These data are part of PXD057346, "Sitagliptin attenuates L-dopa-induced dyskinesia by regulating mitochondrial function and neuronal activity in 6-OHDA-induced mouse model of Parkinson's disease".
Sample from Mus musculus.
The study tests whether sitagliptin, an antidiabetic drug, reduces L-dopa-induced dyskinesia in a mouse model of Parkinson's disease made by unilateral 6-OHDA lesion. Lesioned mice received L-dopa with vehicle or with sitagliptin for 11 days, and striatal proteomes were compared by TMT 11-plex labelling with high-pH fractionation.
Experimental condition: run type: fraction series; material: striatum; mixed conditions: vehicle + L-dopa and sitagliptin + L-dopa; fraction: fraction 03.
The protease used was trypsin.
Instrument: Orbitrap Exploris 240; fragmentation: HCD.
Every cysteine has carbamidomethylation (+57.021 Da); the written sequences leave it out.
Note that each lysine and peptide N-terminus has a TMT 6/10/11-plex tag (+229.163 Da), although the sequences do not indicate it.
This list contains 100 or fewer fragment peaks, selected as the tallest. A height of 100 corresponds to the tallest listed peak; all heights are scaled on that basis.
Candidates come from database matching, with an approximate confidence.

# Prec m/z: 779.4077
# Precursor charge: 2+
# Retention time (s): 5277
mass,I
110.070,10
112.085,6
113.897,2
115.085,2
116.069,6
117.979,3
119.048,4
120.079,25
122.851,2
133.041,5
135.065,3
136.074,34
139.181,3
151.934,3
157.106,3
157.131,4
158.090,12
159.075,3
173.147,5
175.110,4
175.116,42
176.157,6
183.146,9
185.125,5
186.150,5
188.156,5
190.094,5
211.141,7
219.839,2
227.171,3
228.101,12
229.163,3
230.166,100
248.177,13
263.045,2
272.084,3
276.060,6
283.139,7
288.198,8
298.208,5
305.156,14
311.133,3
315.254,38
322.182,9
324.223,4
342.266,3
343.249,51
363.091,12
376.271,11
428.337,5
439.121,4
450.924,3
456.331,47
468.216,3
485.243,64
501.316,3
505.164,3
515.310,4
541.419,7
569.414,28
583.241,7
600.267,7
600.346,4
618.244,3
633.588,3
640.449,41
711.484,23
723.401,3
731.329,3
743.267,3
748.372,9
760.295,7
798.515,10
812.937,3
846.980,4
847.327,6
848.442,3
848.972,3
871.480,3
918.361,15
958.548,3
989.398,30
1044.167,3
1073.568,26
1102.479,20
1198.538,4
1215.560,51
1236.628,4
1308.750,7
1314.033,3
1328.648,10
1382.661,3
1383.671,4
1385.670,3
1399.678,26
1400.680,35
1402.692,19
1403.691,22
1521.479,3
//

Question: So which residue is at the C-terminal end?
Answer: It is arginine (R).

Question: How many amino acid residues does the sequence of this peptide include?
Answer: It contains 11 residues.

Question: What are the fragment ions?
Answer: 175.12: y1; 322.18: y2; 485.24: y3; 600.27: y4; 760.30: y5; 847.33: y6; 918.36: y7; 989.40: y8; 1102.48: y9; 1215.56: y10; 343.25: b1; 456.33: b2; 569.41: b3; 640.45: b4; 711.48: b5; 798.52: b6; 958.55: b7; 1073.57: b8; 1236.63: b9; 157.11: y1-18; 158.09: y1-17; 305.16: y2-17; 468.22: y3-17; 583.24: y4-17; 743.27: y5-17; 1198.54: y10-17; 315.25: a1; 428.34: a2; 541.42: a3; 157.13: internal LA-28; 159.08: internal AS; 185.13: internal LA; 227.17: internal LL; 276.06: internal CD; 283.14: internal YF-28; 298.21: internal LLA; 311.13: internal YF; 363.09: internal SCD; 439.12: internal CDY; 112.09: imm(R-17); 120.08: imm(F); 133.04: imm(C(cam)); 136.07: imm(Y); 230.17: intact tag

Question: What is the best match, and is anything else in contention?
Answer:
- ILLAASCDYFR (0.99)

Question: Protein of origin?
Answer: Kelch-like protein 22 (Klhl22, Q99JN2), residues 66 to 76.

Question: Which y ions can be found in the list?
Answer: y1, y2, y3, y4, y5, y6, y7, y8, y9 and y10.

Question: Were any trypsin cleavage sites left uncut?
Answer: None present.